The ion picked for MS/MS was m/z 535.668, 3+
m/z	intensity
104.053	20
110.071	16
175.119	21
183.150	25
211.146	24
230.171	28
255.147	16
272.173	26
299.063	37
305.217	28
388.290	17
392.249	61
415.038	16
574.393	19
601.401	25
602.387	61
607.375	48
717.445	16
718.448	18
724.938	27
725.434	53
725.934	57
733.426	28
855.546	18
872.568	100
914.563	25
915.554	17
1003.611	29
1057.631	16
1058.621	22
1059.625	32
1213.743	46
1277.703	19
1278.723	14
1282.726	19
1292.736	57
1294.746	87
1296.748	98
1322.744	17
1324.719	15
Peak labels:
175.119  y1
272.173  y2
872.568  y5
1003.611  y6
1213.743  y8
607.375  y8(2+)
392.249  b1
602.387  b3
733.426  b4
255.147  y2-17
855.546  y5-17
574.393  a3
601.401  internal-PAK[TMTpro]
104.053  immonium M
305.217  whole tag
Peptide: [TMTpro]-SPLMPAK[TMTpro]PR (prob. 99%)
Modifications: a TMTpro tag on the N-terminus and a TMTpro tag on K7 | Theoretical neutral mass: 1603.9729 Da | Backbone bonds with an ion: 5 of 8 | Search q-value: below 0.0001 | Protein match: Myelin-associated oligodendrocyte basic protein (Mobp, Q9D2P8) | Taxon: Mus musculus | Neutral mass: 1603.982 Da

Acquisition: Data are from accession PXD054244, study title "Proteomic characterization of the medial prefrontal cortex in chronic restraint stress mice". Material from Mus musculus was analysed. Recorded for this sample: material: medial prefrontal cortex. Digestion was done with trypsin. Analysis was carried out on Orbitrap Fusion Lumos.